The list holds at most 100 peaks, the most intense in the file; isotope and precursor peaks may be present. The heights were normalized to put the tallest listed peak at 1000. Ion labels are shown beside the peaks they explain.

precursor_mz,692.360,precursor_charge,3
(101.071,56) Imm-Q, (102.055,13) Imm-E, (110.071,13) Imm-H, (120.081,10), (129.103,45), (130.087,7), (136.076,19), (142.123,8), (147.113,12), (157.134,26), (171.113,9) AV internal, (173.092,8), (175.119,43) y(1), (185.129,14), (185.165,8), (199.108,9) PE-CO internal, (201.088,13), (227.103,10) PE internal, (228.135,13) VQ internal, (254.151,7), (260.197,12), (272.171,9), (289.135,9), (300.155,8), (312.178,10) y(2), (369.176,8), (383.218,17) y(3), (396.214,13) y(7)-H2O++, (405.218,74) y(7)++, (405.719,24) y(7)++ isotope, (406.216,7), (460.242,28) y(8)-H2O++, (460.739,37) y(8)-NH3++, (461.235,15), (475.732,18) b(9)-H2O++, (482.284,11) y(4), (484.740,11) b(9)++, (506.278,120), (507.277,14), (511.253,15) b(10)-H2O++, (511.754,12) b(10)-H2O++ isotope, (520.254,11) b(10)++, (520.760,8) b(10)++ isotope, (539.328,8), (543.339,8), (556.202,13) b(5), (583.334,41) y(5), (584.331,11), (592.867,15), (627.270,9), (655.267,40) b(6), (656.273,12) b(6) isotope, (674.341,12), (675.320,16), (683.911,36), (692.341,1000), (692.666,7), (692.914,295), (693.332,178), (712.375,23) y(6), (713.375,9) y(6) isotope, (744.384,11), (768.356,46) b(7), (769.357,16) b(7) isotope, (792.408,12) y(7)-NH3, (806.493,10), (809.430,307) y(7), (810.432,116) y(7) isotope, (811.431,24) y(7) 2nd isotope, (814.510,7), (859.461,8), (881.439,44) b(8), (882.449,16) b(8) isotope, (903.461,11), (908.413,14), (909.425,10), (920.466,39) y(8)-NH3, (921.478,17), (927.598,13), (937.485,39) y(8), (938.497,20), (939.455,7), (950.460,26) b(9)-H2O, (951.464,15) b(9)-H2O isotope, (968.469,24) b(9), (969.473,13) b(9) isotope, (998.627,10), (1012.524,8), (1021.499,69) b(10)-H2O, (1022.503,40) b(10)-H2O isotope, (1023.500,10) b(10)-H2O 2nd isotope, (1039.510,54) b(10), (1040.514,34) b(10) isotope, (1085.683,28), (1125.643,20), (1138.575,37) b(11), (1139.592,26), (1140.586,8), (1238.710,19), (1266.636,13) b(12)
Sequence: TDSDHVILSAVQPETVAHR (99%)
Modified residues: none
Theoretical neutral mass: 2074.0443 Da
Bond coverage: 14 of 18
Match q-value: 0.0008
Measured neutral mass: 2074.058 Da
Termini: one end was not made by the enzyme
Residues whose order the peaks leave open: T1-H5

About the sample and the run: The sample was sourced from Desulfofundulus sp. TPOSR. The protein sample was treated with trypsin for digestion. Run on Orbitrap Exploris 480, fragmented with HCD.